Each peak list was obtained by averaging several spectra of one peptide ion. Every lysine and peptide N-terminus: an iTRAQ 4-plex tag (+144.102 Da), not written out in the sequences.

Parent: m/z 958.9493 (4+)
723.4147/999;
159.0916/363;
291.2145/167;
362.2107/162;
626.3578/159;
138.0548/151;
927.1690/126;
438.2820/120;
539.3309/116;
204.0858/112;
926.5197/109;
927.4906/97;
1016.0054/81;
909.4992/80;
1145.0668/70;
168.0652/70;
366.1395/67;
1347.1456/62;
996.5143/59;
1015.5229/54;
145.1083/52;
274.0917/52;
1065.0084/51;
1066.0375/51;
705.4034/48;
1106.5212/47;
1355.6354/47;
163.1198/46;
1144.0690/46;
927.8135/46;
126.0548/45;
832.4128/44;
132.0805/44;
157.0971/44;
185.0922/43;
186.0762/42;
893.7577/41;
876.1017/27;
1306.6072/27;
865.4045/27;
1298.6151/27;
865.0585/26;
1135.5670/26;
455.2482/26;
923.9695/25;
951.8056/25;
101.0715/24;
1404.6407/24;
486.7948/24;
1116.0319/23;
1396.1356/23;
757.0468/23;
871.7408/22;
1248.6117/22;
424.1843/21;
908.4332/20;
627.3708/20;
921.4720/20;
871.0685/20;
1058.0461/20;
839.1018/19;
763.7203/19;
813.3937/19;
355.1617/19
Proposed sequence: IIKMES(ph)TEENEDRLATSS(ph)PEQSWPSTFK (60%); IIKMES(ph)TEENEDRLATS(ph)SPEQSWPSTFK (15%); IIKMEST(ph)EENEDRLATSS(ph)PEQSWPSTFK (5%); none of these (20%)
Marked peaks (top candidate): Q immonium 101.0715 | whole tag 145.1083 | internal-PS-CO 157.0971 | W immonium 159.0916 | internal-PS 185.0922 | y1 291.2145 | internal-PEQ 355.1617 | y5^2 362.2107 | y2 438.2820 | y6^2 455.2482 | b6-H3PO4^2 486.7948 | y3 539.3309 | y4 626.3578 | y4 iso1 627.3708 | y5-H2O 705.4034 | y5 723.4147 | y6 909.4992 | y7 996.5143 | b15-H3PO4^2 1015.5229 | b16-H3PO4^2 1066.0375 | b16-NH3^2 1106.5212

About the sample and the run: The biological source of the sample is Mus musculus. How were the ions fragmented? By HCD.